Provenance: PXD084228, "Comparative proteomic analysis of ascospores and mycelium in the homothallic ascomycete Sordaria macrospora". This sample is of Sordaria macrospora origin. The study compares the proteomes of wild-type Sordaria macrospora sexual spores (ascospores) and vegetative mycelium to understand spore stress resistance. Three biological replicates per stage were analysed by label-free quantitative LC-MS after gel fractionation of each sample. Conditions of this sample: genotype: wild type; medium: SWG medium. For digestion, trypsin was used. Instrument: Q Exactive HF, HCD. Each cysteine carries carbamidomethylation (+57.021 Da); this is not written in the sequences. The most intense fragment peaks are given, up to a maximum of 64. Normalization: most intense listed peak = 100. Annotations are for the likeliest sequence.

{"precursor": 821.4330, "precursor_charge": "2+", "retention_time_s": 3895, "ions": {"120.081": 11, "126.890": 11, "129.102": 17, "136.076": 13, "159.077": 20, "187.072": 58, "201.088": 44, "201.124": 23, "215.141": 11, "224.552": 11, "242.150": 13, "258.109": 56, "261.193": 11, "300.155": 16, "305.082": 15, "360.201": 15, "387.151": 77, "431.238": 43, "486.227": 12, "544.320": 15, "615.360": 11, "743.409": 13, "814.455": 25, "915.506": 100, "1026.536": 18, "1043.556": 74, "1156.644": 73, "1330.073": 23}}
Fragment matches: y4 = 360.201, y5 = 431.238, y6 = 544.320, y7 = 615.360, y8 = 743.409, y9 = 814.455, y10 = 915.506, y11 = 1043.556, y12 = 1156.644, b2 = 187.072, b3 = 258.109, b4 = 387.151, b5 = 486.227, y11-17 = 1026.536, a2 = 159.077, internal AE = 201.088, internal LQ = 242.150, internal AEV = 300.155
ID: DAAEVLQTAQAIAGAGR (confidence 0.99)
Matched intensity: 82%; Bond coverage: 12 of 16; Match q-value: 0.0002; From protein: NEDD8-activating enzyme E1 regulatory subunit (SMACR_03792, A0A8S9A5Z7); Residues: 365-381; Species: Sordaria macrospora